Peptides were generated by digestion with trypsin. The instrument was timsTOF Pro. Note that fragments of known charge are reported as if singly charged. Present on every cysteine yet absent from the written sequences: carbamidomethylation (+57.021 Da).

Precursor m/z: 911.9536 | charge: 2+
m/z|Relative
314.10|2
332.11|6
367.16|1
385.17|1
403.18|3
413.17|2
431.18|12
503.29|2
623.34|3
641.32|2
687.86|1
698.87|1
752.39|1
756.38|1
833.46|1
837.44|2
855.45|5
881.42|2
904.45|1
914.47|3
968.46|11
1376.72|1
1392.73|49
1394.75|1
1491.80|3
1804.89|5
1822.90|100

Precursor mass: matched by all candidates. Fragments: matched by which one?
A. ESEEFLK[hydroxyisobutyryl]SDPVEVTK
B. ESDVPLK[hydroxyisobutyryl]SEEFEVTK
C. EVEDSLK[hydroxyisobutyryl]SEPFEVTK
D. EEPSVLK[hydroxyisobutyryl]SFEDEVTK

B fits best.

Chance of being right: 0.90
Fragment assignments: b3-H2O = 314.10; b3 = 332.11; a4 = 403.18; b4-H2O = 413.17; b4 = 431.18; y5 = 623.34; b6 = 641.32; y11-H2O++ = 687.86; y6 = 752.39; b7-H2O = 837.44; b7 = 855.45; y7 = 881.42; y8 = 968.46; y11 = 1392.73; y12 = 1491.80; precursor = 1822.90